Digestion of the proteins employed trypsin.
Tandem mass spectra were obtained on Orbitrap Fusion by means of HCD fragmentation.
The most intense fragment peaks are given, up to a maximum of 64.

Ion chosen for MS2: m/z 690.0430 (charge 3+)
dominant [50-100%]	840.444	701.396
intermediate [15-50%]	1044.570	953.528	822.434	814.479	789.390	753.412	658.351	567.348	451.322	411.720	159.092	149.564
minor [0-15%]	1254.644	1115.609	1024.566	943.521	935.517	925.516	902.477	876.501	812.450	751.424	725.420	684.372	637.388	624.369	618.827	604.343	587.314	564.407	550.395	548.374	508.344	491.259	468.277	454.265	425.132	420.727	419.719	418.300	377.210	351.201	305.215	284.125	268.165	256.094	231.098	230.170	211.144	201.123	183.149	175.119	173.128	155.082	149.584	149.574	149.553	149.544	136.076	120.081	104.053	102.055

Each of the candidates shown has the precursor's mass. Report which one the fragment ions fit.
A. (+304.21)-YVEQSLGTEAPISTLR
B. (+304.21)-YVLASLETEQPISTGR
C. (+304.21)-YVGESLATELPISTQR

Candidate C.

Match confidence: fairly confident
Fragment assignments:
102.055 immonium E
136.076 immonium Y
173.128 internal SL-CO
175.119 y1
183.149 internal LP-CO
201.123 internal SL
211.144 internal LP
231.098 internal TE
305.215 cleaved tag
351.201 y6^2
468.277 b1
491.259 y4
567.348 b2
587.314 y5-NH3
604.343 y5
624.369 b3
684.372 prec-NH3^3
701.396 y6
725.420 a4
753.412 b4
812.450 a5
814.479 y7
822.434 b5-H2O
840.444 b5
925.516 y8-H2O
935.517 b6-H2O
943.521 y8
953.528 b6
1024.566 b7
1044.570 y9
1115.609 y10